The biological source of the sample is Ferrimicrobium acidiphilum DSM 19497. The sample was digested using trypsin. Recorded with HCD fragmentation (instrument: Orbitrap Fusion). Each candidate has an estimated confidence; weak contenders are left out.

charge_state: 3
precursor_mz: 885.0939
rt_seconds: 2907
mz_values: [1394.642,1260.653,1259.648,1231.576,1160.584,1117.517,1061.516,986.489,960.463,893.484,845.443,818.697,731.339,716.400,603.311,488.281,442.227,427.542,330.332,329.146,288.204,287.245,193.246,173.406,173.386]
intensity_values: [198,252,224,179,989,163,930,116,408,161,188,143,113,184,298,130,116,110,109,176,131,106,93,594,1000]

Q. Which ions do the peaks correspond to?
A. 288.20 -> y_2+; 488.28 -> y_4+; 603.31 -> y_5+; 716.40 -> y_6+; 845.44 -> y_7+; 960.46 -> y_8+; 1061.52 -> y_9+; 1160.58 -> y_10+; 1259.65 -> y_11+; 329.15 -> b_3+; 442.23 -> b_4+; 986.49 -> b_10+; 1117.52 -> b_11+; 1231.58 -> b_12+; 1394.64 -> b_13+; 1260.65 -> y_11+ isotope

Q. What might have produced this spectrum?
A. {"AEQLSDSIAAMNYVVTDELDAELR": "near certain"}

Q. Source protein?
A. L-glyceraldehyde 3-phosphate reductase (gpr3, A0A0D8FSN1), residues 296 to 319.

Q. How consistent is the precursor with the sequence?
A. m/z calculated: 885.0936. Resulting error: +0.4 ppm.

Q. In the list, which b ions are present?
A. b3, b4, b10, b11, b12 and b13.